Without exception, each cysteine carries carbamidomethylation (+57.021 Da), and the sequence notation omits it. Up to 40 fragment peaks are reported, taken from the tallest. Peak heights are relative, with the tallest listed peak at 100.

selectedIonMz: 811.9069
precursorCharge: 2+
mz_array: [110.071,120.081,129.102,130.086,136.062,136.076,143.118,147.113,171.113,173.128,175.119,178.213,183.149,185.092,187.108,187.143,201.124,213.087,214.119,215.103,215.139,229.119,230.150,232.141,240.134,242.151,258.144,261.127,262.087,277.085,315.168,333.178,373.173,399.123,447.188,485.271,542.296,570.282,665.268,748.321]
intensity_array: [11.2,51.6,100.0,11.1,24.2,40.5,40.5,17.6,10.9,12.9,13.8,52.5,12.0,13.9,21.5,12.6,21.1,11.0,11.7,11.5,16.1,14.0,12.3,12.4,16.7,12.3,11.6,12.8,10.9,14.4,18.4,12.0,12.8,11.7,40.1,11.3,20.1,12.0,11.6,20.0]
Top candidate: unknown
Observed mass: 1621.799 Da

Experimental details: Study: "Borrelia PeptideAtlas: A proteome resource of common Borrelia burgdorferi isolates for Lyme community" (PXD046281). Sample species: Borreliella burgdorferi. Experimental condition: run type: fraction series; strain: B31-5A4; extract: total proteome, high pH reversed-phase fractionation; fraction: fraction 3.